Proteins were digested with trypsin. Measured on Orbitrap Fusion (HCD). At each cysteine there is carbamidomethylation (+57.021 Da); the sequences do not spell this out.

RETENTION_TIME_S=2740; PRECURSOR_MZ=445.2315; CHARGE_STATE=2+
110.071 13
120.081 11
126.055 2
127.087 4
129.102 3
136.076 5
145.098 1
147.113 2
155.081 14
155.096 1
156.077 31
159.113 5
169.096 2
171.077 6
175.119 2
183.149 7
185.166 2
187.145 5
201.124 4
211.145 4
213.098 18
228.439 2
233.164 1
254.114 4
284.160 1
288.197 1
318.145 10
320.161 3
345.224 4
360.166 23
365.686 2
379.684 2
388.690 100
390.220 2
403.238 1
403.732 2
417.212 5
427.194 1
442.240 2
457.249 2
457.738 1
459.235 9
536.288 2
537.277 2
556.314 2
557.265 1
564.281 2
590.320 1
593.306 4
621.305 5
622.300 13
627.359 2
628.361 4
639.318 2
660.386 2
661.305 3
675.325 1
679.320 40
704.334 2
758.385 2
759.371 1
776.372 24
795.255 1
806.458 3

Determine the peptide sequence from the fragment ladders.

The precursor sits at m/z 445.2315 with charge 2+, so the neutral mass is 888.448 Da.

The y series goes from the C-terminus, and its starting value is water plus a proton (19.018):
y1 156.077: +137.059 = H
y2 213.098: +57.021 = G
y3 360.166: +147.068 = F
y4 459.235: +99.069 = V
y5 622.300: +163.065 = Y
y6 679.320: +57.020 = G
y7 776.372: +97.052 = P
From the last y ion up to MH+: 113.08 = L/I

With a calculated mass of 888.449 Da, IPGYVFGH is the matched peptide. Note that the steps do not separate L from I.

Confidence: almost certain
Peak annotations: 388.690 -> y7++, 679.320 -> y6+, 156.077 -> y1+, 776.372 -> y7+, 360.166 -> y3+, 213.098 -> y2+, 155.081 -> internal PG, 110.071 -> immonium H, 622.300 -> y5+, 120.081 -> immonium F, 318.145 -> internal PGY, 459.235 -> y4+, 183.149 -> a2+, 417.212 -> internal PGYV, 136.076 -> immonium Y, 621.305 -> internal PGYVFG, 211.145 -> b2+, 127.087 -> internal PG-CO, 320.161 -> internal GYV, 564.281 -> internal PGYVF